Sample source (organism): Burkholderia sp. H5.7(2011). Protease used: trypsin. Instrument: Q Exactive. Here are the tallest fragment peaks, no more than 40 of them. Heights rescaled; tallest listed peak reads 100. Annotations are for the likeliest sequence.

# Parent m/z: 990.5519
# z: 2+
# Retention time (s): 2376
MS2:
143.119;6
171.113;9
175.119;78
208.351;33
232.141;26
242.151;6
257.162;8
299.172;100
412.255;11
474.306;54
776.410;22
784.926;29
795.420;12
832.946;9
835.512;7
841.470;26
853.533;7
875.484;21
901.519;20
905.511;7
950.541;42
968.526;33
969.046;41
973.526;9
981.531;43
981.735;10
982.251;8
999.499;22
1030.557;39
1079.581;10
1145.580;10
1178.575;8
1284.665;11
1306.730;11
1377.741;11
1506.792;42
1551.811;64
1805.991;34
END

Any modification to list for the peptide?
No modification to report.

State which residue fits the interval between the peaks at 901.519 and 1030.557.
Gap 129.038: glutamate (E), residue mass 129.043.

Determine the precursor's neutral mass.
Computed: 1979.089 Da. Method: (m/z − 1.00728) × 2.

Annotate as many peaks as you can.
ion	m/z
y1 +R	175.12
y4 +TVV	474.31
y8	901.52
y9 +E	1030.56
y10 +D	1145.58
y14++	784.93
y15++ +L	841.47
y16++ +Q	905.51
b2 +AV	171.11
b3 +Q	299.17
b4 +L	412.26
b8	835.51
b9 +D	950.54
b10 +E	1079.58
b12 +NL	1306.73
b13 +A	1377.74
b14 +E	1506.79
b17 +TVV	1805.99
y2-NH3	257.16
y11-NH3	1284.67
y14-NH3	1551.81
y14-NH3++	776.41
y15-NH3++	832.95
b15-H2O++	795.42
a2	143.12
prec-H2O++	981.53
int QL	242.15

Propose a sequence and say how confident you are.
- AVQLPAVRDENLAETVVR (confidence 0.99)

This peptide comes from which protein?
NADH-quinone oxidoreductase (WJ96_17955, A0AAW3MKR7, Burkholderia ubonensis), residues 739 to 756 (shared; other genes: 13).